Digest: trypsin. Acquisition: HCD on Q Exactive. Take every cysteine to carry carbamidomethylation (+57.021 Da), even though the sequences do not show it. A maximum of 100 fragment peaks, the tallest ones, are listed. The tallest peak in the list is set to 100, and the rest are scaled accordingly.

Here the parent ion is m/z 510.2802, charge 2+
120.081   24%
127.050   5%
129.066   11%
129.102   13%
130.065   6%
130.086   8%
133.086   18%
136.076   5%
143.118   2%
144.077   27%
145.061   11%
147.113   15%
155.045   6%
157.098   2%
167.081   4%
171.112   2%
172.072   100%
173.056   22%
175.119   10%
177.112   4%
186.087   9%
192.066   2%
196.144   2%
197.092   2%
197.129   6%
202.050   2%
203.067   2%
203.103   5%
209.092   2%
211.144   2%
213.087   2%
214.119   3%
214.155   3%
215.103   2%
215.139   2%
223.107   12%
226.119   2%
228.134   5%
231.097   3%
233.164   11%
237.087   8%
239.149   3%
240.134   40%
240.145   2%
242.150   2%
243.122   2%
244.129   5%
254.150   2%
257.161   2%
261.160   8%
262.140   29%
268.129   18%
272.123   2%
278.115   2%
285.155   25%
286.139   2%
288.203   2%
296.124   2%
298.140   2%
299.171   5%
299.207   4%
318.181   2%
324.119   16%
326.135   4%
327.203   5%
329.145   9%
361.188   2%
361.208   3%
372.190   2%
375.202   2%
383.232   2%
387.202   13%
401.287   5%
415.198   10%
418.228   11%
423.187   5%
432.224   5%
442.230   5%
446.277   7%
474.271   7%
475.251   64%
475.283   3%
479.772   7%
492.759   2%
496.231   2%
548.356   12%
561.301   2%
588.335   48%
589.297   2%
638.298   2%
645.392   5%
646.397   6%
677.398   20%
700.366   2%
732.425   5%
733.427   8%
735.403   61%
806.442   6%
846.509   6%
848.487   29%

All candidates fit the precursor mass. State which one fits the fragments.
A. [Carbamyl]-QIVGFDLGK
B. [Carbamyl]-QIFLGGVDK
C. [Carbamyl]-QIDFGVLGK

(B)
In terms of matched b and y ions, the counts are 5 for A, 11 for B and 5 for C.

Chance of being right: 0.85
Annotated peaks:
Imm-F: 120.081
y1-H2O: 129.102
y1-NH3: 130.086
int(LG-CO): 143.118
a1: 144.077
y1: 147.113
int(GV): 157.098
int(LG): 171.112
b1: 172.072
int(GGV): 214.119
int(VD): 215.103
int(LGG): 228.134
int(IF-CO): 233.164
y2-H2O: 244.129
a2: 257.161
int(IF): 261.160
y2: 262.140
b2-NH3: 268.129
int(GVD): 272.123
b2: 285.155
int(FLG): 318.181
int(LGGV): 327.203
int(GGVD): 329.145
y3: 361.208
int(FLGG): 375.202
b3-NH3: 415.198
y4: 418.228
b3: 432.224
y5: 475.251
y6: 588.335
y7: 735.403
y8: 848.487